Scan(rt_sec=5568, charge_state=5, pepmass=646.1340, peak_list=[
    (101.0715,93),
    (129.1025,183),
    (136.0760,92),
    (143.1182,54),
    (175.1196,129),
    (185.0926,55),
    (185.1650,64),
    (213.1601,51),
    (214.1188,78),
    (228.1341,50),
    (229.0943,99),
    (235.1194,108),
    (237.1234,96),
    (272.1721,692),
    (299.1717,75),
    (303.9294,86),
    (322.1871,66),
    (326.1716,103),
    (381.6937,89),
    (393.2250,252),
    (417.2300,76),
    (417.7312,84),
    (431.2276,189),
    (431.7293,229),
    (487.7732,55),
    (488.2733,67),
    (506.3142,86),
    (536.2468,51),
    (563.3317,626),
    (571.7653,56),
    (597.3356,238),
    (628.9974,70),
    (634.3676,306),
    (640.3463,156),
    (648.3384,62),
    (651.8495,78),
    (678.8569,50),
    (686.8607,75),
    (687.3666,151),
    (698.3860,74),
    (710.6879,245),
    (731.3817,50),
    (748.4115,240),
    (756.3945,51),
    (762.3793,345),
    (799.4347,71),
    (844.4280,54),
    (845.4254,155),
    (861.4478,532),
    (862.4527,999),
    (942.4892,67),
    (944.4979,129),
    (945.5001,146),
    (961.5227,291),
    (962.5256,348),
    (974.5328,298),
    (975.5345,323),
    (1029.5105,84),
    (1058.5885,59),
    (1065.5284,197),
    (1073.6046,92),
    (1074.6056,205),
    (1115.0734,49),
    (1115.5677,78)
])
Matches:
1. PHSPVHSEAEAVLRPLYMDVQATTPLDPR 0.90
Mods: none
Molecular formula: C142H224N40O44S
Intensity explained: 22%
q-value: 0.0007
Source protein: Cysteine desulfurase (Nfs1, Q9Z1J3)
Residues: 46-74
Protein's organism: Mus musculus
Measured neutral mass: 3225.634 Da
Peptide ends: one end was not made by the enzyme
Order not fixed by the main ion series: P1-H2, S3-E10, V12-Y17, M18-D19, V20-A22, P25-D27
Labelled peaks: 101.0715 imm Q, 136.0760 imm Y, 175.1196 y1, 235.1194 b2, 272.1721 y2, 299.1717 y5^2, 326.1716 int(PLD), 536.2468 b10^2, 571.7653 b11^2, 597.3356 y5, 698.3860 y6, 710.6879 b19^3, 799.4347 y7, 942.4892 b17^2, 1065.5284 b19^2

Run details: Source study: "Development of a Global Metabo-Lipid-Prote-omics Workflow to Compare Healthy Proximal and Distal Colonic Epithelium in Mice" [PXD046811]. The sample originates from Mus musculus. The sample: genotype: wild type; health: healthy. Proteolysis was carried out with trypsin. Setup: Q Exactive HF-X, HCD.